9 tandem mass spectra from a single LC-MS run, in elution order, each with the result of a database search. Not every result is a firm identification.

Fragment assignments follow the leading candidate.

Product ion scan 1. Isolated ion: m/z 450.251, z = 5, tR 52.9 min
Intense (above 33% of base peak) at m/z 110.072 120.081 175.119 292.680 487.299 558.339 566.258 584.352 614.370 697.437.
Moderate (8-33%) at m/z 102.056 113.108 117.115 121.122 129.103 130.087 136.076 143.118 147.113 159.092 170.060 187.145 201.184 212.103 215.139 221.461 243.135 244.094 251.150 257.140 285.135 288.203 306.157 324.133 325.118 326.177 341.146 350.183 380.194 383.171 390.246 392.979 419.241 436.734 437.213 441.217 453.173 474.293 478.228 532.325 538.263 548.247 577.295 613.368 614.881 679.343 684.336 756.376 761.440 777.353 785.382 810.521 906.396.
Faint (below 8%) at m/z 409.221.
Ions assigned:
- y5, 584.352
- Imm-H, 110.072
- y1, 175.119
- y10++, 558.339
- b5, 566.258
- y6, 697.437
- y5++, 292.680
- y4, 487.299
- a2, 215.139
- int HEL, 380.194
- y7, 810.521
- int LPAH, 419.241
- y8++, 474.293
- b4, 437.213
- int PAHLL, 532.325
- b6, 679.343
- Imm-E, 102.056
- int PAH, 306.157
- int EGH, 324.133
- int HL, 251.150
- b5-H2O, 548.247
- int PN, 212.103
- int EGHE, 453.173
- a5, 538.263
- y11++, 614.881
- int PNE, 341.146
- b2, 243.135
- y3, 390.246
- int NE, 244.094
- a4, 409.221
Ranked matches:
* LEGHELPNELPAHLLPPSKR, firm
Modified residues: none

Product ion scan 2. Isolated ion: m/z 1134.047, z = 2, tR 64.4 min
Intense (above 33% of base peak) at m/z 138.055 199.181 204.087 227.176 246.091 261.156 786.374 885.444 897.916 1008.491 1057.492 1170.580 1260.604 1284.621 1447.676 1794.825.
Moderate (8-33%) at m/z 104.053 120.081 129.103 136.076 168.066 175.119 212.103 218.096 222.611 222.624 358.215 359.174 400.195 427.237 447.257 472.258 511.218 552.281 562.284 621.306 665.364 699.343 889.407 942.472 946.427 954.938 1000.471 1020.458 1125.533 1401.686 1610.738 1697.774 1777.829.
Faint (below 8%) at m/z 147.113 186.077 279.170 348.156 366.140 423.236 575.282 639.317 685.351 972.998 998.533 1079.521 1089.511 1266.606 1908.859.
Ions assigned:
- a2, 199.181
- b2, 227.176
- y10, 1057.492
- y16++, 897.916
- y7, 786.374
- y13, 1447.676
- y16, 1794.825
- int MN, 246.091
- y2, 261.156
- y12, 1284.621
- y11, 1170.580
- y8, 885.444
- y4, 447.257
- b3, 358.215
- int MN-CO, 218.096
- y17++, 954.938
- y6, 699.343
- y1-H2O, 129.103
- y18++, 1020.458
- b4, 472.258
- Imm-M, 104.053
- b5-NH3, 552.281
- y14, 1610.738
- y17-NH3++, 946.427
- int IMN, 359.174
- y16-NH3++, 889.407
- y5, 562.284
- y15, 1697.774
- y9, 1000.471
- Imm-Y, 136.076
- int PSYY, 511.218
- int NP, 212.103
- int PSY, 348.156
- b6-NH3, 639.317
- b11, 1266.606
- y17, 1908.859
- y1, 147.113
Ranked matches:
* LIMNPSYYNLGDVSHDSVNK via the M+1 peak, good
Modified residues: none

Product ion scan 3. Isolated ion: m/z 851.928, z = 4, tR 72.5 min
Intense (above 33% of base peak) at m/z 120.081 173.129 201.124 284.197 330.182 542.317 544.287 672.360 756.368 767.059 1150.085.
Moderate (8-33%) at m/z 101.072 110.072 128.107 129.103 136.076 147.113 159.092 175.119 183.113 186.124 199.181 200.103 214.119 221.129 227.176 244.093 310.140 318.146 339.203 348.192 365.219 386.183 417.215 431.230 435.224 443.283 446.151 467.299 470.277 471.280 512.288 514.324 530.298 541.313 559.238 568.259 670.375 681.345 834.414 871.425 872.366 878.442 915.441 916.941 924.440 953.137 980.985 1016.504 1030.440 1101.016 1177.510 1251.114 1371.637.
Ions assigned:
- y4, 544.287
- y20++, 1150.085
- Imm-F, 120.081
- b2, 201.124
- y20+++, 767.059
- b3-H2O, 330.182
- a2, 173.129
- y6, 756.368
- Imm-W, 159.092
- y15++, 916.941
- y24+++, 915.441
- y25+++, 953.137
- b4-H2O, 417.215
- int DQ, 244.093
- b5-H2O, 530.298
- int PDP, 310.140
- y1-H2O, 129.103
- b2-H2O, 183.113
- int LL-CO, 199.181
- b4, 435.224
- y22+++, 834.414
- b3, 348.192
- int LL, 227.176
- y17++, 1016.504
- y11, 1371.637
- Imm-H, 110.072
- Imm-Q, 101.072
- y1, 147.113
- y22++, 1251.114
- int TFH, 386.183
- int PGLAK, 467.299
- y16++, 980.985
- int PGLA, 339.203
- int DQSD, 446.151
Ranked matches:
* VTFSLLDQSDPGLAKPQHVTETFHPDPNWK, good
Modified residues: none

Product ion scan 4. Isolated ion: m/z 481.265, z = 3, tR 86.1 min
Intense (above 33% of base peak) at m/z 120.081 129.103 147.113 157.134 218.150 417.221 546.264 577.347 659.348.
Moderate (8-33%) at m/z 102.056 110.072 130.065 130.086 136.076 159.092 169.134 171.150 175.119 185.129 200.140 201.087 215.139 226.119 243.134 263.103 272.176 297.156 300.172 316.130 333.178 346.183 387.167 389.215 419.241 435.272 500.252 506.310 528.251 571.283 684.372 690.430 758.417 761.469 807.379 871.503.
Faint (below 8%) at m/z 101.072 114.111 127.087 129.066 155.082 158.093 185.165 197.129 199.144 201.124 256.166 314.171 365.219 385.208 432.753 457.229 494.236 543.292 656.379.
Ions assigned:
- y5, 546.264
- y6, 659.348
- y4, 417.221
- a2, 157.134
- Imm-W, 159.092
- b2, 185.129
- y7, 758.417
- y1, 175.119
- int AEW, 387.167
- b6, 684.372
- y3, 346.183
- int LAEW, 500.252
- b5, 571.283
- y5-H2O, 528.251
- Imm-E, 102.056
- y8, 871.503
- b4, 385.208
- a5, 543.292
- y1-NH3, 158.093
- int LAE, 314.171
- a6, 656.379
- b3, 256.166
Ranked matches:
* ALAEWLVLEANGR, firm
Modified residues: none

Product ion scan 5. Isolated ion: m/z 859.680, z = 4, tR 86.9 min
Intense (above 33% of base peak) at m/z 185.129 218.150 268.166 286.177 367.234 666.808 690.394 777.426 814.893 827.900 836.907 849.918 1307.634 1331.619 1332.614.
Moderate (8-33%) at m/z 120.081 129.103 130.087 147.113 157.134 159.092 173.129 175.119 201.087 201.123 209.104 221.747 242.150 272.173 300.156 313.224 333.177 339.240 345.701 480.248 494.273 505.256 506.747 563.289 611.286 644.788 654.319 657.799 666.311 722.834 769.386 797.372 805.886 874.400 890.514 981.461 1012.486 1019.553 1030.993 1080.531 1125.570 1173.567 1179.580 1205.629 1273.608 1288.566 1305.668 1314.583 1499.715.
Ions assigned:
- y6, 690.394
- y7, 777.426
- int PVA, 268.166
- y6++, 345.701
- y8, 890.514
- b20++, 1030.993
- b8, 769.386
- b10, 1012.486
- y4, 494.273
- Imm-W, 159.092
- b21++, 1080.531
- b19++, 981.461
- b25++, 1273.608
- b23++, 1173.567
- y1, 175.119
- y9, 1019.553
- b2, 209.104
- b11, 1125.570
- Imm-F, 120.081
- b10++, 506.747
- b11++, 563.289
- y11, 1205.629
Ranked matches:
* AHTTSTGLWGLVN[Deamidated]NAGHNEVVADAELSPVATFR, speculative
* AHTTSTGLWGLVNNAGHN[Deamidated]EVVADAELSPVATFR, speculative
* AHTTSTGLWGLVNN[Deamidated]AGHNEVVADAELSPVATFR, speculative
The doubt is over which residue is modified.

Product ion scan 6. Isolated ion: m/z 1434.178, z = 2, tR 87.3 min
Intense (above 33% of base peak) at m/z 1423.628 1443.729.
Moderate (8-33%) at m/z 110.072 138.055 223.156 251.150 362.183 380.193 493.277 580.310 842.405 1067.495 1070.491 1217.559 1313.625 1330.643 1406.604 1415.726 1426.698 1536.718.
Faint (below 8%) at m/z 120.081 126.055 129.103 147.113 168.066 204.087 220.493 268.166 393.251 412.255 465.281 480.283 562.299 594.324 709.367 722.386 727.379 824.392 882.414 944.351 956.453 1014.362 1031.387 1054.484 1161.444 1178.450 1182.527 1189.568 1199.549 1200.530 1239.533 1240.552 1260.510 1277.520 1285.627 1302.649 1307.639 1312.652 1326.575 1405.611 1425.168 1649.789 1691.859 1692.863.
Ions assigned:
- y13, 1423.628
- b12, 1443.729
- b11, 1330.643
- b2, 251.150
- y9, 1067.495
- b10, 1217.559
- b4, 493.277
- b7, 842.405
- b3-H2O, 362.183
- a2, 223.156
- b3, 380.193
- y13-NH3, 1406.604
- Imm-H, 110.072
- b12-NH3, 1426.698
- y14, 1536.718
- b9, 1070.491
- b5, 580.310
- a12, 1415.726
- b11-NH3, 1313.625
- y13-H2O, 1405.611
- b5-H2O, 562.299
- b8, 956.453
- p-NH3++, 1425.168
- a10, 1189.568
- y7, 882.414
- y4, 480.283
- y11, 1239.533
- y12, 1326.575
- a11, 1302.649
- y5, 594.324
- b10-NH3, 1200.530
- Imm-F, 120.081
- b6, 727.379
- y15, 1649.789
- y10, 1182.527
- a4, 465.281
- y3, 393.251
- y6, 722.386
- b7-H2O, 824.392
- y1, 147.113
- b6-H2O, 709.367
- y1-H2O, 129.103
- b10-H2O, 1199.549
Ranked matches:
* HLEISFDNNFLIPSGDGQC[Carbamidomethyl]QNSFVK via the M+1 peak, good
Modified residues: carbamidomethylation on C19

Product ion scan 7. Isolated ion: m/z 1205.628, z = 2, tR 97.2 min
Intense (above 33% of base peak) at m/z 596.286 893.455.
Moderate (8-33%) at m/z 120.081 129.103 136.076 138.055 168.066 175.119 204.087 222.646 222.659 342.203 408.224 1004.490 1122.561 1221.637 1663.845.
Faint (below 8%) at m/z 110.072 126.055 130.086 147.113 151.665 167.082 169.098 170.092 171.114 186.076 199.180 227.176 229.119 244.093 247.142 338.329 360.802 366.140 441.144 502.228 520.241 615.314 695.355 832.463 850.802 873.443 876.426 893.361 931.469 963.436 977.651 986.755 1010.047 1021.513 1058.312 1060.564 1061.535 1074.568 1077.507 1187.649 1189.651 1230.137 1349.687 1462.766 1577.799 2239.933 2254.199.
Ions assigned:
- y8, 893.455
- y5, 596.286
- y10, 1122.561
- b3, 342.203
- y15, 1663.845
- y11, 1221.637
- Imm-F, 120.081
- y9-NH3, 1004.490
- y1-H2O, 129.103
- y3, 408.224
- y1, 147.113
- y9, 1021.513
- y1-NH3, 130.086
- y6, 695.355
- y12, 1349.687
- a2, 199.180
- b10, 1060.564
- b2, 227.176
- y13, 1462.766
- int LD, 229.119
- b6-H2O, 615.314
- y8-NH3, 876.426
Ranked matches:
* LLDFGSLSNLQVTQPTVGMNFK via the M+1 peak, good
Modified residues: none

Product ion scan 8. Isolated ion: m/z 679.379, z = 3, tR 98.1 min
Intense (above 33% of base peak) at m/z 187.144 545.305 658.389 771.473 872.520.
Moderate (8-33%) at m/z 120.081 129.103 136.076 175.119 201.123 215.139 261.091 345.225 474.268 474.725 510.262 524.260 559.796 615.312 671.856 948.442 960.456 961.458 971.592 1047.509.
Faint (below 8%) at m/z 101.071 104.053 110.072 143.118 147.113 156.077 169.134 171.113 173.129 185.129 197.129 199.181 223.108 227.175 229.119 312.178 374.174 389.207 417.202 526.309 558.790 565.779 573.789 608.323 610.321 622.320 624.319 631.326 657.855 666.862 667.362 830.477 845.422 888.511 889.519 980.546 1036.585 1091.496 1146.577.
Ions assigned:
- y5, 545.305
- y6, 658.389
- y8, 872.520
- int TL-CO, 187.144
- y7, 771.473
- y4, 474.268
- int TL, 215.139
- y3, 345.225
- y1, 175.119
- b8-NH3++, 474.725
- b9-NH3++, 524.260
- y9, 971.592
- b9-NH3, 1047.509
- int VT, 201.123
- b8-NH3, 948.442
- Imm-H, 110.072
- b10-NH3, 1146.577
- int TL-H2O, 197.129
- int LL-CO, 199.181
- a1, 101.071
- int GL-CO, 143.118
- b11-NH3++, 624.319
- b10-NH3++, 573.789
- int LD, 229.119
- int LL, 227.175
- int GL, 171.113
- int LA, 185.129
- int VT-CO, 173.129
Ranked matches:
* QLLDDHKDVVTLLAEGLR via the M+1 peak, good
Modified residues: none

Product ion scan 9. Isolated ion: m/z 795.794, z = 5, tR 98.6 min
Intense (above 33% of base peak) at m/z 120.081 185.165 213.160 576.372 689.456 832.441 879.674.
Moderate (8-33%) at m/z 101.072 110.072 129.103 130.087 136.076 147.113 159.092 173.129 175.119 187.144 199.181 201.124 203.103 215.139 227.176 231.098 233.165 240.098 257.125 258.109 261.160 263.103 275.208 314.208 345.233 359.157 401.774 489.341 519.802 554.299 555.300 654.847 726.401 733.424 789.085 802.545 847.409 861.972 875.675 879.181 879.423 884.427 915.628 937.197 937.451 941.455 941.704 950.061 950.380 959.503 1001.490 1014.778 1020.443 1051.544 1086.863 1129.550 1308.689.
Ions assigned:
- a2, 185.165
- y6, 689.456
- Imm-F, 120.081
- b2, 213.160
- y5, 576.372
- y7, 802.545
- y1-H2O, 129.103
- int TE, 231.098
- int TE-CO, 203.103
- int LI-CO, 199.181
- y1, 147.113
- Imm-Q, 101.072
- int LT, 215.139
- b26+++, 1020.443
- int IS, 201.124
- y15++, 861.972
- int TEQ, 359.157
- int EQ-H2O, 240.098
- Imm-H, 110.072
- b3, 314.208
- y7++, 401.774
- y4, 489.341
- y6++, 345.233
- int LT-CO, 187.144
- int IS-CO, 173.129
- y2, 275.208
- int QQ, 257.125
- int LI, 227.176
- y1-NH3, 130.087
- int FD, 263.103
- y8, 915.628
- int EQ, 258.109
Ranked matches:
* VLTEQQQEQAAHNNFNFDHPDAFDFDLIISTLKK via the M+1 peak, good
Modified residues: none

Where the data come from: Organism(s): Homo sapiens. The peptides result from digestion with trypsin. The data were collected using HCD fragmentation.